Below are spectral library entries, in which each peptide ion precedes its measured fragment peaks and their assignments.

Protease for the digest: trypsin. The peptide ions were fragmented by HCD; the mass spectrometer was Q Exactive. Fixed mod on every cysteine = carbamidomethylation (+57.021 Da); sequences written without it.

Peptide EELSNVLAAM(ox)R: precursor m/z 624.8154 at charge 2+
101.0715	0.119
102.0554	0.075 [a1]
103.0546	0.053
110.0717	1.000
119.0495	0.187
120.0811	0.895
129.1026	0.204
130.0654	0.244
130.0865	0.190
136.0759	0.634
147.1129	0.275
156.0766	0.104
157.1335	0.053
158.0928	0.061 [y1-NH3]
159.0918	0.517
173.1282	0.061
175.1191	0.546 [y1]
181.0972	0.054
183.1496	0.181
187.0871	0.051
191.1183	0.156
201.1231	0.074
202.0816	0.050
211.1440	0.060
219.1132	0.076
223.1557	0.138
225.0996	0.099
228.1341	0.052
230.1285	0.056
231.0977	0.151 [a2]
235.1083	0.058
241.0814	0.092 [b2-H2O]
242.1498	0.050
249.0970	0.084
249.1604	0.060
250.1183	0.054
251.1502	0.087
259.0930	0.272 [b2]
267.1071	0.191
312.1802	0.107
324.1441	0.054
329.1929	0.054 [y3-CH4SO]
354.1666	0.127 [b3-H2O]
361.1925	0.053
370.1510	0.117
376.1755	0.065
378.7033	0.080
393.1934	0.087 [y3]
400.2307	0.124 [y4-CH4SO]
404.1677	0.122
411.1369	0.272
458.1995	0.051
459.2480	0.481
464.2292	0.260 [y4]
475.2265	0.119
513.3168	0.236 [y5-CH4SO]
546.2627	0.417
555.2416	0.052 [b5-H2O]
556.2499	0.077
557.2447	0.084
574.2740	0.729
577.1719	0.102
577.3146	0.395 [y5]
590.2401	0.059
594.2007	0.123
612.3826	0.076 [y6-CH4SO]
617.3024	0.076
627.2879	0.102
649.3030	0.106
654.3138	0.103 [b6-H2O]
659.3517	0.143 [y6-NH3]
676.3821	0.114 [y6]
687.3589	0.568
697.3398	0.052
726.4265	0.087 [y7-CH4SO]
728.3304	0.176
734.4195	0.128
744.3557	0.101
745.3608	0.184
756.4011	0.252
790.4306	0.130 [y7]
813.4660	0.199 [y8-CH4SO]
815.3937	0.063
816.3939	0.099
841.4164	0.058
850.4216	0.249
877.4587	0.210 [y8]
908.3430	0.062
925.3499	0.058
926.5373	0.096
942.4637	0.096
947.4404	0.061
963.4597	0.060
964.4659	0.337
975.4125	0.055
990.5458	0.089 [y9]
998.5069	0.159
1022.3824	0.071
1075.4939	0.059
1138.5850	0.090
ID confidence: 99%